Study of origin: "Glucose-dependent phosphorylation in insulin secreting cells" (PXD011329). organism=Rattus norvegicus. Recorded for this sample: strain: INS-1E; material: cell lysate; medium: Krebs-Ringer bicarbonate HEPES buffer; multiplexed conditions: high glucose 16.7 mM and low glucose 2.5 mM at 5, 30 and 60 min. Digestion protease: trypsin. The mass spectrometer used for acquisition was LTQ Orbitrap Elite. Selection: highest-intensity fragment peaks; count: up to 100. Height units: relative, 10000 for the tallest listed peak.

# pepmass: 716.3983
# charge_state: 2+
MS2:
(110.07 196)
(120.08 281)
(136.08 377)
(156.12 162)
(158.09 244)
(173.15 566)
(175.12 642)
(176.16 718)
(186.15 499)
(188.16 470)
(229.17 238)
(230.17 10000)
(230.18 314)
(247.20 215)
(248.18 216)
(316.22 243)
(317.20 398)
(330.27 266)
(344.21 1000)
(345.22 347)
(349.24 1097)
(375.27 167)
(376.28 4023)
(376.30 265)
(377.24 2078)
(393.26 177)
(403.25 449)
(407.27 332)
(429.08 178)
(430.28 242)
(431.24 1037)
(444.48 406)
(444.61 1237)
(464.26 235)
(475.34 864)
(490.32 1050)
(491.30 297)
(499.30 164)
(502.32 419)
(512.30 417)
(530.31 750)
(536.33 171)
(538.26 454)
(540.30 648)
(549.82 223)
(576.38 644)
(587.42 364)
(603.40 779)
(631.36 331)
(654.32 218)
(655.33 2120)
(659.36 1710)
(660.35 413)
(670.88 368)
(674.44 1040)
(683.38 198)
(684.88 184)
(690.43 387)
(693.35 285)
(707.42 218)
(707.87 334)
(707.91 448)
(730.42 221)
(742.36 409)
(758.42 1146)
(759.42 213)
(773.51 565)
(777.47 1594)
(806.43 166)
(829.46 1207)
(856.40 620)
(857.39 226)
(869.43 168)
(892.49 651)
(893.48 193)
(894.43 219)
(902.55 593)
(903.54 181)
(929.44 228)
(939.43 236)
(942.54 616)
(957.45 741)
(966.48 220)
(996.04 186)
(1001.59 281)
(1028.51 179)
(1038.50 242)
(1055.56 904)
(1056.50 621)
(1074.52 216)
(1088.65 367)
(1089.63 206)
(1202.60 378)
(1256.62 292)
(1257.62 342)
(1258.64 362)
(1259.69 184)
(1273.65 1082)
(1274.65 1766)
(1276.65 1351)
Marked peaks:
m/z 376.28: y1 +K[TMT6plex]
m/z 475.34: y2 +V
m/z 690.43: y4 +NT
m/z 777.47: y5 +S
m/z 892.49: y6 +D
m/z 1055.56: y7 +Y
m/z 377.24: b1 +[TMT6plex]-F
m/z 540.30: b2 +Y
m/z 655.33: b3 +D
m/z 742.36: b4 +S
m/z 856.40: b5 +N
m/z 957.45: b6 +T
m/z 349.24: a1
m/z 120.08: imm(F)
m/z 136.08: imm(Y)
m/z 230.17: intact tag
Leading candidate: [TMT6plex]-FYDSNTVK[TMT6plex] [99%]
PTMs: a TMT 6/10/11-plex tag on the N-terminus and a TMT 6/10/11-plex tag on K8
Chemical formula: C60[13C]8H104N12[15N]2O19
Explained intensity: 42%
Backbone bonds with an ion: 7 of 7
Source protein: Serine/threonine-protein kinase PAK 2 (Pak2, Q64303)
Protein positions: 129-136
Taxon: Rattus norvegicus
Residues the ladder does not order: none